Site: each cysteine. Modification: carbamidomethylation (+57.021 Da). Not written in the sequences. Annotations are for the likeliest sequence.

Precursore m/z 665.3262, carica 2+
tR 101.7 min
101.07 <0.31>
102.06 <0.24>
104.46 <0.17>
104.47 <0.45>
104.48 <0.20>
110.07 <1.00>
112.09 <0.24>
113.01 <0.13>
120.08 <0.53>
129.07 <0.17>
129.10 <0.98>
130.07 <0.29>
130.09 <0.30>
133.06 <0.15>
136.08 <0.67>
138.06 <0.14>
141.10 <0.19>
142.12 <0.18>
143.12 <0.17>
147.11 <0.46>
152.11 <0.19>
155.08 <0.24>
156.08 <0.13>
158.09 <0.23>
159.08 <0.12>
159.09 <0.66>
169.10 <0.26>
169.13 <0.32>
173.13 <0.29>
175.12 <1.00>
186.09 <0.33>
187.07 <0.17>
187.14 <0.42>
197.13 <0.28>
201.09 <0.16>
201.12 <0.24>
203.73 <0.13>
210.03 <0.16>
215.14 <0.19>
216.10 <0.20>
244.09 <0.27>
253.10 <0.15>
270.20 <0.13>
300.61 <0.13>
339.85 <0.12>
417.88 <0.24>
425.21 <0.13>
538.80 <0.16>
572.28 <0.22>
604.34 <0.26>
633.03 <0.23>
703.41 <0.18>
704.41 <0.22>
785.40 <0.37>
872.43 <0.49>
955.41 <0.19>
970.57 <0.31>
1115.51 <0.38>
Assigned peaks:
101.07	immonium Q
112.09	immonium R-NH3
120.08	immonium F
136.08	immonium Y
158.09	y1-NH3
175.12	y1
187.14	a2
197.13	b2-H2O
215.14	b2
425.21	y3
572.28	y4
785.40	y7
872.43	y8
1115.51	y10
Proposed sequence: LTDQSGGVFYSR
Conf.: confident
Mods: none
Chemical formula: C58H88N16O20
Theoretical neutral mass: 1328.6361 Da
Precursor error: +1.3 ppm
Bonds covered: 6 of 11
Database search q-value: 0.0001
Source protein: Flagellar hook protein FlgE (L490_2363, A0ABR4RE40)
Organism: Bordetella bronchiseptica

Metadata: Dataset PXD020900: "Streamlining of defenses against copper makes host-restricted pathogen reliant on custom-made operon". The specimen is from Bordetella bronchiseptica. The sample: material: cells; medium: Stainer-Scholte medium. Enzyme used for proteolysis: trypsin. The instrument was Q Exactive.